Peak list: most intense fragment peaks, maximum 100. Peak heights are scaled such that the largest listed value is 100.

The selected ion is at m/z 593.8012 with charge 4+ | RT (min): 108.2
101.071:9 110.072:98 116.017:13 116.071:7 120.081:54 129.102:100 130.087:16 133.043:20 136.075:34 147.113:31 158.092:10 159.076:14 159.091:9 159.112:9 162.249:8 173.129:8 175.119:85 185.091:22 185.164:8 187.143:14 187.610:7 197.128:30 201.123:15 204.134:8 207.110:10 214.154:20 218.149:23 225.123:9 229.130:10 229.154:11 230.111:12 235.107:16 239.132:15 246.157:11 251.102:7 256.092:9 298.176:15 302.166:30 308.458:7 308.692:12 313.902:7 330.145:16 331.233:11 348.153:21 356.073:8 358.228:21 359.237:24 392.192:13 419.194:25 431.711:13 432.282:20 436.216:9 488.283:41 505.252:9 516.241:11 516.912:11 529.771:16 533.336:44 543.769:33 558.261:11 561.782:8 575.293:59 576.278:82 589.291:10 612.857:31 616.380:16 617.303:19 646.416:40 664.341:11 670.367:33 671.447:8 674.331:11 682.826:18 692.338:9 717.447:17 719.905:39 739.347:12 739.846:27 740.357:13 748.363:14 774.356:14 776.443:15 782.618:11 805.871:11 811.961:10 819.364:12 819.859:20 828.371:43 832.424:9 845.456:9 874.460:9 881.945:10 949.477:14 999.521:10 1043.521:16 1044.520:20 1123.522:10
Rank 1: QIGSHSVTVGHFMNC(cam)ALTTLAK [secure]
Formula: C102H166N30O31S2 | Calculated mass: 2371.1777 Da | Intensity explained: 41% | Cleavages seen: 12 of 21 | Taxon: Mus musculus | Measured neutral mass: 2371.176 Da | Residues whose order the peaks leave open: Q1-H5, T8-F12, M13-N14
Assigned peaks: {"y1-H2O+": 129.102, "H immonium": 110.072, "F immonium": 120.081, "y5+": 533.336, "b15++": 828.371, "y6+": 646.416, "b11-NH3++": 543.769, "y1+": 147.113, "b14-NH3++": 739.846, "y2+": 218.149, "a2+": 214.154, "b15-NH3++": 819.859, "y4+": 432.282, "C(cam) immonium": 133.043, "y17+++": 617.303, "b13-NH3++": 682.826, "y7+": 717.447, "y1-NH3+": 130.087, "y2-NH3+": 201.123, "b14++": 748.363, "b10-NH3+": 949.477, "b15-H2O++": 819.364, "b14-H2O++": 739.347, "y3+": 331.233, "y16++": 881.945, "p-H2O++++": 589.291, "y15++": 832.424, "b2-NH3+": 225.123, "b7-NH3+": 692.338, "a1+": 101.071, "b5-H2O+": 505.252, "y10++": 561.782}

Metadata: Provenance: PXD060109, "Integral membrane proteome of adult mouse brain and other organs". This one is from Mus musculus. Sample conditions: genotype: wild type; material: kidney; extract: integral membrane fraction (carbonate-extracted); time: adult. The protease used was trypsin.